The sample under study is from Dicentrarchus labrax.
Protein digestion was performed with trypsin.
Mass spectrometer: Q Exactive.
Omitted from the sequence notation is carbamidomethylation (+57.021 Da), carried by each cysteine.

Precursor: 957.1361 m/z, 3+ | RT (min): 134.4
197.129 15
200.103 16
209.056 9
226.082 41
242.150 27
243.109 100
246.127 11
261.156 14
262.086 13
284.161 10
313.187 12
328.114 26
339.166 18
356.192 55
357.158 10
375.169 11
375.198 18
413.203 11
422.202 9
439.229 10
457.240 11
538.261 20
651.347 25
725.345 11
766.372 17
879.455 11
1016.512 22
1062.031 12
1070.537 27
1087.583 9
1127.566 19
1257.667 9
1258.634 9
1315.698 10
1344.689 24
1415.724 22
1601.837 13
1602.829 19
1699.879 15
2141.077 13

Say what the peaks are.
* 226.082 = b2-NH3
* 242.150 = internal QL
* 243.109 = b2
* 261.156 = y2
* 262.086 = internal TC
* 328.114 = internal PDD
* 339.166 = b3-NH3
* 356.192 = b3
* 357.158 = internal LTC-H2O
* 375.169 = internal LTC
* 375.198 = y3
* 439.229 = b4-H2O
* 457.240 = b4
* 538.261 = y4
* 651.347 = y5
* 766.372 = y6
* 879.455 = y7
* 1016.512 = y8
* 1062.031 = y19-NH3^2
* 1070.537 = y19^2
* 1257.667 = y10
* 1344.689 = y11
* 1415.724 = y12
* 1699.879 = y15

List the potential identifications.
{"NQLTCLPDDIGNLASLQHLDLYNNK": "90%"}

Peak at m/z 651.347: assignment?
m/z 651.347: y5, the last 5 residues (LYNNK), charge 1+.

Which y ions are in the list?
y2, y3, y4, y5, y6, y7, y8, y10, y11, y12, y15 and y19.

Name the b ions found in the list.
b2, b3 and b4.